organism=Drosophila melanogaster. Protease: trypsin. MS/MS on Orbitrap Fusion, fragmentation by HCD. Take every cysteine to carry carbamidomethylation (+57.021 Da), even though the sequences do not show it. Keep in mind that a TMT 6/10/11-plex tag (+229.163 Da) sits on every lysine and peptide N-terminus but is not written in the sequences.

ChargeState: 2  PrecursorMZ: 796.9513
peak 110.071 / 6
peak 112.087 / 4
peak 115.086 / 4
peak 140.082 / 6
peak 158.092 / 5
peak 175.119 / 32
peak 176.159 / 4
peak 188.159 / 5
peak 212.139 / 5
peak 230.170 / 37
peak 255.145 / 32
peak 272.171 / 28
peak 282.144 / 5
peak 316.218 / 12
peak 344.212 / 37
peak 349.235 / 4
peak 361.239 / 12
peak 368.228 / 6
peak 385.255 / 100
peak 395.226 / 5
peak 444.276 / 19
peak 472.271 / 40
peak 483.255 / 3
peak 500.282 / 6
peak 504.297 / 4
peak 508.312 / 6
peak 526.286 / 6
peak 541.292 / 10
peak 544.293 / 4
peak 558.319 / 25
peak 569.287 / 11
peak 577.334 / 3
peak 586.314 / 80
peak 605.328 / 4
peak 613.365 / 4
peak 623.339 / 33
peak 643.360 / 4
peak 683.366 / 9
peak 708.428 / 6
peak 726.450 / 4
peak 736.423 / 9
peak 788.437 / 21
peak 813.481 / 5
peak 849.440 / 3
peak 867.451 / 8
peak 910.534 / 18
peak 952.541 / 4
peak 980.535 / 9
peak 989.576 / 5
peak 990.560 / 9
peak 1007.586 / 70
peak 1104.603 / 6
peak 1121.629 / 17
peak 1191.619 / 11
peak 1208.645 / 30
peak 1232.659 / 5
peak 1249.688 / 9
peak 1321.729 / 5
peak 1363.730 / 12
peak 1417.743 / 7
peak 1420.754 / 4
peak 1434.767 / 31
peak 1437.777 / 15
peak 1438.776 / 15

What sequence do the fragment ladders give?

For precursor m/z 796.9513 and charge 2+: neutral mass 1591.888 Da.

y series, read from the C-terminus, starting from water plus a proton (19.018):
y1 175.119: +156.101 = R
y2 272.171: +97.052 = P
y3 385.255: +113.084 = L/I
y4 500.282: +115.027 = D
y5 613.365: +113.083 = L/I
y6 726.450: +113.085 = L/I
y7 813.481: +87.031 = S
y8 910.534: +97.053 = P
y9 1007.586: +97.052 = P
y10 1121.629: +114.043 = N
y11 1249.688: +128.059 = Q
Last y ion to whole peptide (MH+): 343.21 = N with the terminal +229.16

b ladder, starting at 1.007 for a proton, read from the N-terminus:
b1 344.212: +343.205 = N with the terminal +229.16
b2 472.271: +128.059 = Q
b3 586.314: +114.043 = N
b4 683.366: +97.052 = P
b6 867.451: +184.085 = a mass that would fit P + S
b7 980.535: +113.084 = L/I
b9 1208.645: +228.110 = a mass that would fit D + L/I, or E + V, or M + P
b10 1321.729: +113.084 = L/I
Between the last b ion and the whole peptide (MH+ - H2O): 253.16 = a mass that would fit P + R

The matched peptide reads NQNPPSLLDLPR and has a calculated mass of 1591.888 Da. The masses do not tell L from I, so that choice is not read from the ladders.

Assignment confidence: 99%
Annotated peaks: 112.087 imm. R-NH3 | 158.092 y1-NH3+ | 175.119 y1+ | 230.170 tag ion | 255.145 y2-NH3+ | 272.171 y2+ | 282.144 int. PPS | 316.218 a1+ | 344.212 b1+ | 368.228 y3-NH3+ | 385.255 y3+ | 395.226 int. PPSL | 444.276 a2+ | 472.271 b2+ | 483.255 y4-NH3+ | 500.282 y4+ | 504.297 y9++ | 508.312 int. PPSLL | 526.286 int. PSLLD | 558.319 a3+ | 569.287 b3-NH3+ | 586.314 b3+ | 613.365 y5+ | 623.339 int. PPSLLD | 683.366 b4+ | 726.450 y6+ | 788.437 p-NH3++ | 813.481 y7+ | 849.440 b6-H2O+ | 867.451 b6+ | 910.534 y8+ | 952.541 a7+ | 980.535 b7+ | 989.576 y9-H2O+ | 990.560 y9-NH3+ | 1007.586 y9+ | 1104.603 y10-NH3+ | 1121.629 y10+ | 1191.619 b9-NH3+ | 1208.645 b9+ | 1232.659 y11-NH3+ | 1249.688 y11+ | 1321.729 b10+